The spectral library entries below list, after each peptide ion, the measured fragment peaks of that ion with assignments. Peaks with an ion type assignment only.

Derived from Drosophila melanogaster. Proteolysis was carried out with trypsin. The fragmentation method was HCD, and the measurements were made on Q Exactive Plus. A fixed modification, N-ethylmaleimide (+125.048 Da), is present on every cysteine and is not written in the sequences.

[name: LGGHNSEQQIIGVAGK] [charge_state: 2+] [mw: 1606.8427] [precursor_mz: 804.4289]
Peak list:
- [129.103,58.0] y1-H2O
- [130.086,13.8] y1-NH3
- [147.113,48.5] y1
- [204.134,47.0] y2
- [257.160,11.3] y3-H2O
- [258.146,12.7] y3-NH3
- [275.171,100.0] y3
- [337.198,17.5] a4
- [365.193,42.1] b4
- [374.239,12.6] y4
- [431.262,88.5] y5
- [476.217,17.9] b9++
- [479.237,32.8] b5
- [532.761,18.4] b10++
- [544.346,38.8] y6
- [589.307,11.8] b11++
- [617.812,31.7] b12++
- [657.432,18.9] y7
- [690.869,13.6] y13++
- [691.371,18.0] y13++ isotope
- [695.310,14.0] b7
- [719.378,34.2] y14++
- [747.889,15.1] y15++
- [795.421,72.3] parent-H2O++
- [823.367,14.5] b8
- [951.432,27.6] b9
- [1064.512,49.5] b10
- [1129.625,27.3] y11
- [1177.598,41.2] b11
- [1234.620,24.4] b12
- [1243.669,30.3] y12
- [1333.694,42.4] b13
- [1404.723,14.2] b14
Match confidence: 99%

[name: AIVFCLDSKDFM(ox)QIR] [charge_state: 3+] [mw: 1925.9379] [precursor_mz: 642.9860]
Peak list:
- [157.134,100.0] a2
- [175.119,34.4] y1
- [185.129,53.0] b2
- [284.197,20.6] b3
- [288.203,14.9] y2
- [520.764,15.9] y8++
- [578.278,13.7] y9++
- [634.818,21.3] y10++
- [710.365,13.8] y5
- [716.848,22.3] y11-CH4SO++
- [748.849,44.1] y11++
- [790.382,30.7] y12-CH4SO++
- [822.380,57.7] y12++
- [839.919,23.0] y13-CH4SO++
- [871.914,44.4] y13++
- [1040.519,12.8] y8
Match confidence: 99%

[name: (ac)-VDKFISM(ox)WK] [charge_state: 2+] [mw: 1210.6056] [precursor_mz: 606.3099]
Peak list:
- [84.081,30.2] imm. K-NH3
- [86.097,100.0] imm. L/I
- [114.092,23.0] a1
- [120.081,18.8] imm. F
- [129.102,82.7] y1-H2O
- [130.086,12.5] y1-NH3
- [142.086,15.1] b1
- [147.113,23.6] y1
- [159.092,17.5] imm. W
- [333.192,15.1] y2
- [478.257,12.0] y7++
- [480.228,5.1] y3
- [503.261,6.6] y4-CH4SO
- [503.773,7.3] y8-CH4SO++
- [514.267,10.7] b4-H2O
- [532.277,12.1] b4
- [535.771,17.0] y8++
- [567.260,22.5] y4
- [574.312,51.7] parent-CH4SO++
- [597.305,9.2] parent-H2O++
- [616.346,11.6] y5-CH4SO
- [645.360,6.4] b5
- [680.344,19.8] y5
- [763.414,24.2] y6-CH4SO
- [827.413,41.1] y6
- [955.505,5.3] y7
- [1006.535,6.0] y8-CH4SO
- [1070.534,8.5] y8
Match confidence: 99%

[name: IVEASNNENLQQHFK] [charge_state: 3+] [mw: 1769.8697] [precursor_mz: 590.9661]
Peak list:
- [129.102,12.8] y1-H2O
- [130.086,5.5] y1-NH3
- [147.113,9.9] y1
- [173.092,5.2] int. EA-CO
- [185.165,100.0] a2
- [201.087,4.8] int. EA
- [201.123,7.2] int. VE-CO
- [202.082,5.8] int. SN
- [213.160,40.0] b2
- [228.134,6.1] int. NL
- [229.118,7.5] int. VE
- [294.181,14.6] y2
- [300.156,7.8] int. VEA
- [342.202,3.7] b3
- [431.240,16.8] y3
- [513.266,5.9] y8-H2O++
- [541.288,3.2] y4-H2O
- [559.300,9.6] y4
- [579.289,4.7] y9++
- [636.312,6.3] y10++
- [671.309,7.0] y11-NH3++
- [679.826,20.7] y11++
- [687.358,12.5] y5
- [706.834,5.3] y12-NH3++
- [715.345,20.3] y12++
- [770.860,17.5] y13-H2O++
- [771.357,20.0] y13-NH3++
- [779.866,33.3] y13++
- [800.441,10.7] y6
- [820.889,4.1] y14-NH3++
- [829.402,11.9] y14++
- [914.483,19.1] y7
- [1025.517,3.1] y8-H2O
- [1043.522,8.5] y8
- [1140.547,4.0] y9-NH3
- [1157.571,7.8] y9
- [1271.619,3.9] y10
- [1358.648,3.8] y11
Match confidence: 99%